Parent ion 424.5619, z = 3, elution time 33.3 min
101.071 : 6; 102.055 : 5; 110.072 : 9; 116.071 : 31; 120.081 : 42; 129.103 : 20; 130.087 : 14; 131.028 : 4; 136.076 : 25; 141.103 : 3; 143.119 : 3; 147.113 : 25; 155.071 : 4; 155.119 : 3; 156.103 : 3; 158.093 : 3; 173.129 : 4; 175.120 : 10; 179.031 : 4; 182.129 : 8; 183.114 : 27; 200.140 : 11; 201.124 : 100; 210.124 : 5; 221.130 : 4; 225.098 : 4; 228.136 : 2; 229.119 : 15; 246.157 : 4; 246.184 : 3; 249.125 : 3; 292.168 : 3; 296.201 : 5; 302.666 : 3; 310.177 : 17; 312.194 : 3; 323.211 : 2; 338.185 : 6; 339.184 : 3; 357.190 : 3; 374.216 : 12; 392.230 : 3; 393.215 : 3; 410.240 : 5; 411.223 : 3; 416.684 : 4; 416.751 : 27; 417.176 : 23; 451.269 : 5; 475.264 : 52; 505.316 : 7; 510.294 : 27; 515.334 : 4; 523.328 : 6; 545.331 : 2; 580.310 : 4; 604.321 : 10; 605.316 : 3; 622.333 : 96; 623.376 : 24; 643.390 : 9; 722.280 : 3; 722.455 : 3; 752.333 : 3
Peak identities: 102.055 = imm(E); 110.072 = imm(H); 129.103 = y_1-H2O; 130.087 = y_1-NH3; 147.113 = y_1; 225.098 = b_2; 246.184 = y_2; 338.185 = b_3; 451.269 = b_4; 545.331 = y_5; 580.310 = b_5
Call: HSLLEM(+15.99)EGIVK
Confidence in the match: 90%
Modified residues: oxidation on M6 | Chemical formula: C55H94N14O18S | Precursor mass error: +3.7 ppm | Matched intensity: 12% | Bonds covered: 7 of 10 | From protein: Large ribosomal subunit protein uL11m (MRPL19, P53875) | Residues: 133-143 | Organism: Saccharomyces cerevisiae

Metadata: The sample is from Saccharomyces cerevisiae. Conditions of this sample: material: mitochondria; genotype: fmp40 deletion; method: Orbitrap Exploris 480, DDA positive mode. The protein sample was treated with trypsin for digestion. The spectra were recorded with HCD fragmentation.